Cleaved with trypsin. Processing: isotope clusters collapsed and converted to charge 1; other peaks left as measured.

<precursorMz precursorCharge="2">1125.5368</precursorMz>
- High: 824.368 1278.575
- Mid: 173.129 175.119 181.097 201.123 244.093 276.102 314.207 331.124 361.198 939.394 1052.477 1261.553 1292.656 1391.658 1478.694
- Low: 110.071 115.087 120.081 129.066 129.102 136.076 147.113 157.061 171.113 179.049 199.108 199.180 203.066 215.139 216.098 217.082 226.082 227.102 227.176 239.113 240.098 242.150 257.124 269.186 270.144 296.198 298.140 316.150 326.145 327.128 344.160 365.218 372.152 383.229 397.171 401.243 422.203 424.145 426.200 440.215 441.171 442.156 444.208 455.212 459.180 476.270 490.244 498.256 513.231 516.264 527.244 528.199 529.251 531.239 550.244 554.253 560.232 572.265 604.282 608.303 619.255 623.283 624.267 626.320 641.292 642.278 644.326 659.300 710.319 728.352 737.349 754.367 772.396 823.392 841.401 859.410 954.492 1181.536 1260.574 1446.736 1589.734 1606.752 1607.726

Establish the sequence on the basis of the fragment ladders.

The precursor has m/z 1125.5368 and charge 2+, which gives a neutral mass of 2249.059 Da.

We read the y series from the C-terminus, starting from water plus a proton (19.018):
y1 175.119: +156.101 = R
y2 361.198: +186.079 = W
y3 490.244: +129.046 = E
y4 604.282: +114.038 = N
y6 824.368: +220.086 = a gap (could be G + Y, in either order)
y7 939.394: +115.026 = D
y8 1052.477: +113.083 = L/I
y9 1181.536: +129.059 = E
y10 1278.575: +97.039 = P
y11 1391.658: +113.083 = L/I
y12 1478.694: +87.036 = S
y13 1606.752: +128.058 = Q
What remains between the final y ion and the whole peptide (MH+)? 643.31 = a gap of unknown composition

The b series is read from the N-terminus and starts from a proton (1.007):
b2 201.123: +200.116 = a gap (could be L/I + S, or T + V, in either order)
b3 314.207: +113.084 = L/I
b4 401.243: +87.036 = S
b5 516.264: +115.021 = D
b6 644.326: +128.062 = Q
b8 859.410: +215.084 = a gap (could be N + T, or Q + S, in either order)

Reading, N- to C-terminus: <gap 200.116>LSDQQSLPELD<gap 220.086>NEWR (unresolved stretches are given as masses). I and L are not distinguished.

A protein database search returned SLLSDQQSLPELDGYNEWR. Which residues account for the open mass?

200.116: SL, 200.116 by calculation
220.086: GY, 220.085 by calculation
Calculated mass 2249.060 Da; observed 2249.059 Da.

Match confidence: 99%
Explained peaks: Y immonium at 136.076, a2 at 173.129, y1 at 175.119, internal PE-28 at 199.108, internal LL-28 at 199.180, b2 at 201.123, internal SD at 203.066, internal QS at 216.098, internal PE at 227.102, internal LL at 227.176, internal DQ at 244.093, internal QQ at 257.124, b3-18 at 296.198, internal LSD-18 at 298.140, b3 at 314.207, internal LSD at 316.150, internal SDQ at 331.124, y2 at 361.198, internal DQQ at 372.152, b4-18 at 383.229, b4 at 401.243, internal LSDQ at 444.208, internal PELD at 455.212, internal SDQQ at 459.180, y3 at 490.244, b5-18 at 498.256, b5 at 516.264, y4 at 604.282, b6-18 at 626.320, b6 at 644.326, b7-18 at 754.367, y6 at 824.368, b8-18 at 841.401, b8 at 859.410, y7 at 939.394, b9-18 at 954.492, y8 at 1052.477, y9 at 1181.536, y10-18 at 1260.574, y10-17 at 1261.553, y10 at 1278.575, y11 at 1391.658, y12 at 1478.694, y13-17 at 1589.734, y13 at 1606.752